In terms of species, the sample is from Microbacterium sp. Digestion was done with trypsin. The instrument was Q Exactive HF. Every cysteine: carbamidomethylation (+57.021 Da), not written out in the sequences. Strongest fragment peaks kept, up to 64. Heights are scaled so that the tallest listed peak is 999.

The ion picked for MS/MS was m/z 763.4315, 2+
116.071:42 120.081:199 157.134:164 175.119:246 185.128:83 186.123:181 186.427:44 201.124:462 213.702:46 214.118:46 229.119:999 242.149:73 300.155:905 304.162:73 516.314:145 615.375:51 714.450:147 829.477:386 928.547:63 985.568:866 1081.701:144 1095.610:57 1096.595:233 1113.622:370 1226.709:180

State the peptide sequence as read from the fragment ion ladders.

In neutral form, the 2+ precursor at m/z 763.4315 has a mass of 1524.848 Da.

From a start of water plus a proton (19.018), the y ions read from the C-terminal end:
y1 175.119: +156.101 = R
y2 304.162: +129.043 = E
y4 516.314: +212.152 = a mass that would fit L/I + V
y6 714.450: +198.136 = possibly V + V
y7 829.477: +115.027 = D
y8 928.547: +99.070 = V
y9 985.568: +57.021 = G
y10 1113.622: +128.054 = Q
y11 1226.709: +113.087 = L/I
From the last y ion to the whole peptide (MH+): 299.15 = a mass that would fit L/I + W

The b ladder begins at 1.007 (a proton) and is read from the N-terminus:
b2 229.119: +228.112 = a mass that would fit D + L/I, or E + V, or M + P
b3 300.155: +71.036 = A

Together the steps give <gap 228.112>ALQGVD<gap 198.136><gap 212.152>ER, with each open stretch written as its mass. L = Leu or Ile.

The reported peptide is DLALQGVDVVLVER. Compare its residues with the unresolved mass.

228.112 = DL (calculated 228.111)
198.136 = VV (calculated 198.137)
212.152 = LV (calculated 212.152)
Peptide mass: 1524.851 Da (calculated).

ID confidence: very high
Matched peaks:
157.134  int(LA-CO)
175.119  y1
185.128  int(LA)
201.124  a2
229.119  b2
242.149  int(LQ)
300.155  b3
304.162  y2
516.314  y4
714.450  y6
829.477  y7
928.547  y8
985.568  y9
1095.610  y10-H2O
1096.595  y10-NH3
1113.622  y10
1226.709  y11